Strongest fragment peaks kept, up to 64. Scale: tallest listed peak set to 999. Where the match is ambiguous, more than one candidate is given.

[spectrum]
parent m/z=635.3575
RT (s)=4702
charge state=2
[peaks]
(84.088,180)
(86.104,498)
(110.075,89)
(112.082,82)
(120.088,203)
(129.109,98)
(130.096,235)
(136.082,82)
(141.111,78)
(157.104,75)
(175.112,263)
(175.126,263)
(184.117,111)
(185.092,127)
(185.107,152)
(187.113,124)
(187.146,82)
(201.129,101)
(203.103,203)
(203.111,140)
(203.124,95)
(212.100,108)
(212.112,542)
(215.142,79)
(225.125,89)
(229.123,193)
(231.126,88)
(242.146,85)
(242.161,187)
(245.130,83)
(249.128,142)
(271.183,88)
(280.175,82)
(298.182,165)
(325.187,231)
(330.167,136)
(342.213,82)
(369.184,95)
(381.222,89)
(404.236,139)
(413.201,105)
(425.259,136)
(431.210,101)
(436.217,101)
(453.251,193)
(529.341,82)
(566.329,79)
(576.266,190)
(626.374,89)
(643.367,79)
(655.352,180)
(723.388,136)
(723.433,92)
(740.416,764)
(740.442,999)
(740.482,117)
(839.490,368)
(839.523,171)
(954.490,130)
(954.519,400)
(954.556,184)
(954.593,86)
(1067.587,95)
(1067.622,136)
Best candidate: TTIDVPNLQLR
Reliability: very high
Modifications: none | Elemental formula: C55H96N16O18 | Calculated mass: 1268.7089 Da | Mass error: -6.6 ppm | Order not shown by the fragments: L8-L10
What each peak is:
a2	175.112
y1	175.126
b2-H2O	185.092
b2	203.103
y2-NH3	271.183
b3-H2O	298.182
int(PNL)	325.187
int(TID)	330.167
b4-H2O	413.201
b4	431.210
int(PNLQ)	453.251
y4	529.341
int(PNLQL)	566.329
precursor-H2O^2	626.374
y5	643.367
b7-H2O	723.388
y6-NH3	723.433
y6	740.442
y7	839.523
y8	954.519
y9	1067.622

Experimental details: Sample conditions: organism: Helicobacter pylori. The proteins had been digested by trypsin.